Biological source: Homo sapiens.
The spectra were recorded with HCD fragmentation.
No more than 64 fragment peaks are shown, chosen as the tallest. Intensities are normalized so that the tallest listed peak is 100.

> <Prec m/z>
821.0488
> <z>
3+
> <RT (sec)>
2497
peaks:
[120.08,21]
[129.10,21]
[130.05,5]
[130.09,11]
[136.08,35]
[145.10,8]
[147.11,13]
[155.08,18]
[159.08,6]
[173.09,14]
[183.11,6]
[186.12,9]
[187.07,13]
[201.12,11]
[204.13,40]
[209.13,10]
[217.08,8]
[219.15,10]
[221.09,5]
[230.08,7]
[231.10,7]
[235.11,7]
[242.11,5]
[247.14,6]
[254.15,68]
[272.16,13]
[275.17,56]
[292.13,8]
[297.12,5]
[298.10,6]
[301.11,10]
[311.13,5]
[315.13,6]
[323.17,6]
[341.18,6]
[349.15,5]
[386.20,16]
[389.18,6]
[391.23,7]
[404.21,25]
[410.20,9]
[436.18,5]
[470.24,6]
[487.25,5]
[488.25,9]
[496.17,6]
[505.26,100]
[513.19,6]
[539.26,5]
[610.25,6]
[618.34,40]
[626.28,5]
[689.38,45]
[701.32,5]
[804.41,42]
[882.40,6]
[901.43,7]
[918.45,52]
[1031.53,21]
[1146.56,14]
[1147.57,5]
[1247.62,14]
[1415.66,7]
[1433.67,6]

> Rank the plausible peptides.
{"ATVFSSSGYQGETDLNDAITEAGK": "very high"}

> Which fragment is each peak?
120.08 → imm F
129.10 → y1-H2O
130.09 → y1-NH3
136.08 → imm Y
145.10 → a2
147.11 → y1
155.08 → b2-H2O
159.08 → int GE-CO
173.09 → b2
183.11 → int TV-H2O
186.12 → y2-H2O
187.07 → int GE
201.12 → int TV
204.13 → y2
217.08 → int TD
219.15 → int VF-CO
221.09 → int GY
230.08 → int ND
231.10 → int ET
235.11 → int FS
247.14 → int VF
254.15 → b3-H2O
272.16 → b3
275.17 → y3
292.13 → int YQ
297.12 → int QGE-H2O
301.11 → int NDA
315.13 → int QGE
349.15 → int GYQ
386.20 → y4-H2O
404.21 → y4
436.18 → int SGYQ
487.25 → y5-H2O
488.25 → b5-H2O
505.26 → y5
618.34 → y6
689.38 → y7
804.41 → y8
882.40 → b9-H2O
901.43 → y9-NH3
918.45 → y9
1031.53 → y10
1146.56 → y11
1247.62 → y12
1415.66 → y14-H2O
1433.67 → y14

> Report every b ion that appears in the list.
b2 and b3.

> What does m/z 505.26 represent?
Ion: y5. m/z: 505.26. Corresponds to the last 5 residues (TEAGK), charge 1+.

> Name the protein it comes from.
Sorting nexin-9 (SNX9, Q9Y5X1), residues 446 to 469.

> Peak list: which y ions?
y1, y2, y3, y4, y5, y6, y7, y8, y9, y10, y11, y12 and y14.